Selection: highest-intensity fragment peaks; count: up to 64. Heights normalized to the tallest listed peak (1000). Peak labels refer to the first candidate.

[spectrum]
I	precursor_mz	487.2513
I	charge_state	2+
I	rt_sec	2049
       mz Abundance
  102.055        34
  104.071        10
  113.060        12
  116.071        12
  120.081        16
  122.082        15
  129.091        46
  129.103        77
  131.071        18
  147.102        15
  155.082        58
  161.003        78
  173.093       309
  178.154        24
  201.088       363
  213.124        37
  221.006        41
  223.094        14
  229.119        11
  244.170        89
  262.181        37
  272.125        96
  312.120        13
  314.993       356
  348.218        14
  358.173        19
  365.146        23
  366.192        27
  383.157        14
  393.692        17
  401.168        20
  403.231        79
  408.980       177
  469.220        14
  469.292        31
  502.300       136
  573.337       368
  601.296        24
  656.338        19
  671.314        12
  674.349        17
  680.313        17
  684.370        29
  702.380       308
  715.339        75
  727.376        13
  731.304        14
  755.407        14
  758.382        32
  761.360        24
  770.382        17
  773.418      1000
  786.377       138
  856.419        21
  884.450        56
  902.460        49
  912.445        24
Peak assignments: 403.23 (y3) | 502.30 (y4) | 573.34 (y5) | 702.38 (y6) | 773.42 (y7) | 902.46 (y8) | 201.09 (b2) | 272.13 (b3) | 401.17 (b4) | 727.38 (b7) | 856.42 (b8) | 229.12 (y2-H2O) | 684.37 (y6-H2O) | 755.41 (y7-H2O) | 884.45 (y8-H2O) | 383.16 (b4-H2O) | 173.09 (a2) | 102.06 (immonium E)
Match: AEAEAVREV - near certain, 99%
Modifications: none; Formula: C40H68N12O16; Theoretical neutral mass: 972.4876 Da; Precursor mass error: +0.4 ppm; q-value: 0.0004; Protein's organism: Homo sapiens; Residues whose order the peaks leave open: none

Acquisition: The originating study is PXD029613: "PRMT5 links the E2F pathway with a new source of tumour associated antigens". Biological source: Homo sapiens. The sample: strain: HCT116; material: colon cancer cells. Proteolytic digestion was not part of the sample preparation. Recorded on Orbitrap Fusion Lumos.